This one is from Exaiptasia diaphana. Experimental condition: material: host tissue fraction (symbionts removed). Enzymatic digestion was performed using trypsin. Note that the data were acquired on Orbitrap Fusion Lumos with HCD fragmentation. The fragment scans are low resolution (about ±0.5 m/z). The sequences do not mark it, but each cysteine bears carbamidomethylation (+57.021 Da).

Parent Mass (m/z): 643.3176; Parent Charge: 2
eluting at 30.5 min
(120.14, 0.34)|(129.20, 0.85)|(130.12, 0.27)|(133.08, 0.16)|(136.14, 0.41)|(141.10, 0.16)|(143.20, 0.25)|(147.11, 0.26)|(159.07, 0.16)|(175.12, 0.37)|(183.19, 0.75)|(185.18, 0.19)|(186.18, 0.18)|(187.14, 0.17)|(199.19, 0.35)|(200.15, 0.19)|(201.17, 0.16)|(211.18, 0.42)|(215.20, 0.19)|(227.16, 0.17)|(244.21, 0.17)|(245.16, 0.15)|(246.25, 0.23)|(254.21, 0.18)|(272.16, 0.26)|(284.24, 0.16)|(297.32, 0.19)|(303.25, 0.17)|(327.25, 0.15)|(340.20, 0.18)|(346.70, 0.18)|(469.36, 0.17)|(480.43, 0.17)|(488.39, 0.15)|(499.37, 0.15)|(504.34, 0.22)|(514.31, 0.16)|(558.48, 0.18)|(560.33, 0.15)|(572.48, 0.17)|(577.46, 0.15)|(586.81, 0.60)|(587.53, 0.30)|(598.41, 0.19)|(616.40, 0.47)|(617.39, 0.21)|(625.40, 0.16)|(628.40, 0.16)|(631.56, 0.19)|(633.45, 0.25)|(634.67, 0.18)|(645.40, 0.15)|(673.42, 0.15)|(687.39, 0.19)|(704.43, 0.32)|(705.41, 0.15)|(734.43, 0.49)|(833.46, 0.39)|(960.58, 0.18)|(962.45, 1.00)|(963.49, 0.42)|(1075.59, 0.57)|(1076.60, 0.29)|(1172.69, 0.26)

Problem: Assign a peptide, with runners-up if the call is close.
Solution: IPIEEAEEEAR, secure, 99%

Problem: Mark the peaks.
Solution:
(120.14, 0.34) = none|(129.20, 0.85) = none|(130.12, 0.27) = none|(133.08, 0.16) = none|(136.14, 0.41) = none|(141.10, 0.16) = none|(143.20, 0.25) = none|(147.11, 0.26) = none|(159.07, 0.16) = none|(175.12, 0.37) = y1|(183.19, 0.75) = a2|(185.18, 0.19) = none|(186.18, 0.18) = none|(187.14, 0.17) = none|(199.19, 0.35) = none|(200.15, 0.19) = none|(201.17, 0.16) = none|(211.18, 0.42) = b2|(215.20, 0.19) = none|(227.16, 0.17) = none|(244.21, 0.17) = none|(245.16, 0.15) = none|(246.25, 0.23) = y2|(254.21, 0.18) = none|(272.16, 0.26) = none|(284.24, 0.16) = none|(297.32, 0.19) = none|(303.25, 0.17) = none|(327.25, 0.15) = none|(340.20, 0.18) = none|(346.70, 0.18) = none|(469.36, 0.17) = none|(480.43, 0.17) = none|(488.39, 0.15) = none|(499.37, 0.15) = none|(504.34, 0.22) = y4|(514.31, 0.16) = none|(558.48, 0.18) = none|(560.33, 0.15) = none|(572.48, 0.17) = none|(577.46, 0.15) = none|(586.81, 0.60) = y10^2+|(587.53, 0.30) = none|(598.41, 0.19) = none|(616.40, 0.47) = none|(617.39, 0.21) = none|(625.40, 0.16) = a6|(628.40, 0.16) = none|(631.56, 0.19) = none|(633.45, 0.25) = y5|(634.67, 0.18) = none|(645.40, 0.15) = none|(673.42, 0.15) = none|(687.39, 0.19) = y6-17|(704.43, 0.32) = y6|(705.41, 0.15) = y6 isotope|(734.43, 0.49) = none|(833.46, 0.39) = y7|(960.58, 0.18) = none|(962.45, 1.00) = y8|(963.49, 0.42) = y8 isotope|(1075.59, 0.57) = y9|(1076.60, 0.29) = y9 isotope|(1172.69, 0.26) = y10

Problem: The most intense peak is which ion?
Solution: m/z: 962.45 | Ion: y8 | Description: the last 8 residues (EEAEEEAR), charge 1+